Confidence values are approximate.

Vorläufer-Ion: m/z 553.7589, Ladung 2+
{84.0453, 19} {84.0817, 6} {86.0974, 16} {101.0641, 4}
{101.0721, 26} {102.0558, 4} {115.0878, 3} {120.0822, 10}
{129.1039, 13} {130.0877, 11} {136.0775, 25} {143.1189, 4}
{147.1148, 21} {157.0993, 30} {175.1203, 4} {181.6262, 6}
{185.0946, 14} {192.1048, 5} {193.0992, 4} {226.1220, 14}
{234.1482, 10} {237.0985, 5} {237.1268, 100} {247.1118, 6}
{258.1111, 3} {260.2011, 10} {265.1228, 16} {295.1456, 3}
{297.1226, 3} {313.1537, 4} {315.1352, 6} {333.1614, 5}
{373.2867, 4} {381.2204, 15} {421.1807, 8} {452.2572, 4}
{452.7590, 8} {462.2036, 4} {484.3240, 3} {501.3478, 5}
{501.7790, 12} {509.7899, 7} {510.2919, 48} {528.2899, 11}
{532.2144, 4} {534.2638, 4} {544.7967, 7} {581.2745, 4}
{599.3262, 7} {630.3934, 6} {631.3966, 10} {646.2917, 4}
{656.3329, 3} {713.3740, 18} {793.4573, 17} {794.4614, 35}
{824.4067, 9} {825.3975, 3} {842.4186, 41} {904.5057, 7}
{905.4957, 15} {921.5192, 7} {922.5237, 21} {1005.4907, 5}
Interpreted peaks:
y1 147.11
y2 234.15
y3 381.22
y4 528.29
y5 599.33
y6 713.37
y7 842.42
y8 1005.49
b2 265.12
y1-H2O 129.10
y1-NH3 130.09
y7-H2O 824.41
y7-NH3 825.40
b2-H2O 247.11
a2 237.13
internal-ENA-H2O 297.12
internal-ENA 315.14
internal-NAF 333.16
internal-ENAF 462.20
imm(E-H2O) 84.05
imm(K-NH3) 84.08
imm(E) 102.06
imm(F) 120.08
imm(Y) 136.08
Possible peptides:
1) TYENAFFSK, 99%
Chemical formula: C52H71N11O16; Calculated monoisotopic mass: 1105.5080 Da; Mass error: -4.3 ppm; Intensity explained: 48%; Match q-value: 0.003; Measured neutral mass: 1105.503 Da
Likely interfering peptide: SPQYEQLLK/2 at m/z 553.30, with b2 185.09, y2 260.20, b3 313.15, y3 373.29, y4 501.35, y5 630.39, y6 793.46, y7 921.52

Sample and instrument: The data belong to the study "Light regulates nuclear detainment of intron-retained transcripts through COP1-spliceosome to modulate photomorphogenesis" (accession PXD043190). Sample origin: Arabidopsis thaliana. Sample conditions: genotype: DCS2 overexpression (YFP tag); treatment: immunoprecipitation bait DCS2 (YFP tag). For digestion, trypsin was used. Fragmentation: HCD; instrument: Orbitrap Fusion.